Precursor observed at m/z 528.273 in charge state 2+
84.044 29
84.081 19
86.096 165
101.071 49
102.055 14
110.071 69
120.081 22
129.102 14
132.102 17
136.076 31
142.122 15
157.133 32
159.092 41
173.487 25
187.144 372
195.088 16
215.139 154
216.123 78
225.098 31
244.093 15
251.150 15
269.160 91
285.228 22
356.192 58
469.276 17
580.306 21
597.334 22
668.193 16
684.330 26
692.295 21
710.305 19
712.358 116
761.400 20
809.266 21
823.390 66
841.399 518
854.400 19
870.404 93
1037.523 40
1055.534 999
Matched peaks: p = 1055.534, y7 = 841.399, a2 = 187.144, immonium L/I = 86.096, b2 = 215.139, y6 = 712.358, y2 = 269.160, immonium H = 110.071, y7-H2O = 823.390, y3 = 356.192, immonium Q = 101.071, internal SH = 225.098, immonium E-H2O = 84.044, y5 = 597.334, y5-NH3 = 580.306, y4 = 469.276, y1 = 132.102, internal DQ = 244.093, y2-H2O = 251.150, immonium E = 102.055
Rank 1: TLEDQLSHL (99%)
Modified residues: none
Molecular formula: C45H74N12O17
Explained intensity: 83%
Precursor neutral mass: 1054.531 Da

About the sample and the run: Taxonomy: Homo sapiens. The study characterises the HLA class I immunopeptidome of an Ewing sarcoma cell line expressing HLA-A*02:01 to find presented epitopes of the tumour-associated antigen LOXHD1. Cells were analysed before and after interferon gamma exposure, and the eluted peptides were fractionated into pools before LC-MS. No protease was added before measurement. Acquired on Orbitrap Fusion.